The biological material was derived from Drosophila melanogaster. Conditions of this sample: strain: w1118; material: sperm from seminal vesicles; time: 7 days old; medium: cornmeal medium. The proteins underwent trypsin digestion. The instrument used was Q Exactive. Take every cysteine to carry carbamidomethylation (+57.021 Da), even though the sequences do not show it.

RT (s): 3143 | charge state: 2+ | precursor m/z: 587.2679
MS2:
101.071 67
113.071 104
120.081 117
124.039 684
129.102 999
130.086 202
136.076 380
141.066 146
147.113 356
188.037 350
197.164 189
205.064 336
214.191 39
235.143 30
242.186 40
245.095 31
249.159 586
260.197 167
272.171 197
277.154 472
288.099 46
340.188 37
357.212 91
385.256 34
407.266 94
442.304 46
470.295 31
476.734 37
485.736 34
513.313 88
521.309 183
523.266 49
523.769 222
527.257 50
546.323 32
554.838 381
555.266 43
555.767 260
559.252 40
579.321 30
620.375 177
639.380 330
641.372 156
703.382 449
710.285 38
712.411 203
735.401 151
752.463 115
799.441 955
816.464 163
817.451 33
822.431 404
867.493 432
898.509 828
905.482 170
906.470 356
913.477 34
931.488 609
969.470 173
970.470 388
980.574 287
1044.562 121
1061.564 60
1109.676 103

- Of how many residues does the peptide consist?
  The peptide has 10 residues.

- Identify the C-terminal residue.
  Lysine, K.

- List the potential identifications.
  GM(ox)M(ox)SDVNFLK
Confidence in the match: high, 99%

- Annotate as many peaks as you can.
  y1-H2O 129.102, y7 822.431, y1 147.113, b2 205.064, y1-NH3 130.086, y4 521.309, y5 620.375, y8 969.470, y2 260.197, y6 735.401, b2-CH4SO 141.066, imm F 120.081, y3 407.266, b3-CH4SO 288.099, precursor-CH4SO^2 555.266, y2-H2O 242.186
Further peaks fit a co-eluting peptide: LYVSAQQIPR (2+, m/z 587.84): y2 272.171, b2 277.154, y3 385.256, y4 513.313, y5 641.372, y6 712.411, y7 799.441, y8 898.509